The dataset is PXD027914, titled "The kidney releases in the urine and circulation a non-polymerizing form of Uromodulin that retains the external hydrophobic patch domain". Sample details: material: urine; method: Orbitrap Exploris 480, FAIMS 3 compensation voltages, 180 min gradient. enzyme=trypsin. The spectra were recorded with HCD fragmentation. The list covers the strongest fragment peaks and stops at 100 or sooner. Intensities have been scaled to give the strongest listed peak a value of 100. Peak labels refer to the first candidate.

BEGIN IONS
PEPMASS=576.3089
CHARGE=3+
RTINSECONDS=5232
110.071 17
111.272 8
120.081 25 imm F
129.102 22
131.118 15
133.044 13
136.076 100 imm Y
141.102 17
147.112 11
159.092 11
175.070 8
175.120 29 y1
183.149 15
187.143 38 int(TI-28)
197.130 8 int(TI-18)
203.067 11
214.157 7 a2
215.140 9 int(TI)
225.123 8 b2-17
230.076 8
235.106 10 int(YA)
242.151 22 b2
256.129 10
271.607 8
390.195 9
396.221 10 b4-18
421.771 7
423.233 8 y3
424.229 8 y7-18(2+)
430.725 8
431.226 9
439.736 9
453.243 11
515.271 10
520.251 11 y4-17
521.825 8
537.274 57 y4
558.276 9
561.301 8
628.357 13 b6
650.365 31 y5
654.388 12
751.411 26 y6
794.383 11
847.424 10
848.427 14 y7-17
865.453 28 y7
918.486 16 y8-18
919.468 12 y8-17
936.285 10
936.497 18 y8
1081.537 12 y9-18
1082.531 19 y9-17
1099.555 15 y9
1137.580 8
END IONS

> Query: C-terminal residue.
Arginine [R].

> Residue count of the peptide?
15 residues in total.

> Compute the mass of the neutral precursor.
1725.905 Da, from (m/z − 1.00728) × 3.

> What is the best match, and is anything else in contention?
IQATTIYANTINTFR, probability 99%

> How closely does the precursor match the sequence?
The calculated m/z equals 576.3089; accordingly, the error equals -0.1 ppm.

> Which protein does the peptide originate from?
EGF-containing fibulin-like extracellular matrix protein 1 (EFEMP1, Q12805), residues 413 to 427.

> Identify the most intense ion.
The signal at m/z 136.076 corresponds to imm Y, namely the immonium ion of tyrosine.